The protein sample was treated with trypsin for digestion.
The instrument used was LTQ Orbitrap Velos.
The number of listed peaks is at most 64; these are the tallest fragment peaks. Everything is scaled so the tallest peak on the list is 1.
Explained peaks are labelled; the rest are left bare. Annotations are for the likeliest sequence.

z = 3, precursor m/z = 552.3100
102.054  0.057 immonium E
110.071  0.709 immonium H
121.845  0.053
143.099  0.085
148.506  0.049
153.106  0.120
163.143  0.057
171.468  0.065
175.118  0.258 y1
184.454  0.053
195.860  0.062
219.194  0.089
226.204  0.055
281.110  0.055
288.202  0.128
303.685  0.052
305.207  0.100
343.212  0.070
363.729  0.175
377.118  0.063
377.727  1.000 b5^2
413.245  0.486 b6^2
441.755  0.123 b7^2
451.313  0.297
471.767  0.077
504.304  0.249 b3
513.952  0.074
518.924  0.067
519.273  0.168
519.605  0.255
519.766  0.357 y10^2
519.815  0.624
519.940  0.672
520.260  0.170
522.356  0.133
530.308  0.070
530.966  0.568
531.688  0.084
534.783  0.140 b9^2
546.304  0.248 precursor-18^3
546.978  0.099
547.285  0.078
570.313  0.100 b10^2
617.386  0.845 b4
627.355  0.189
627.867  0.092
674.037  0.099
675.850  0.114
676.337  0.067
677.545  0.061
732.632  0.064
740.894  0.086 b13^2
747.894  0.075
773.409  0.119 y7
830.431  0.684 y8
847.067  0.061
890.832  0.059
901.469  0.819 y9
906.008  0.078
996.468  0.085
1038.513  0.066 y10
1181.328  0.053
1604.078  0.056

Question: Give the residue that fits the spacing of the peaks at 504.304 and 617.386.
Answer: The match is leucine or isoleucine (L/I): gap 113.082, residue mass 113.084.

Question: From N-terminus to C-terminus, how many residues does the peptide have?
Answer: Its length is 14 residues.

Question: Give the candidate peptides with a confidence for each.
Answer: [iTRAQ8plex]-AGALHAGGEALIDR
Probability: 0.99
Could also be: -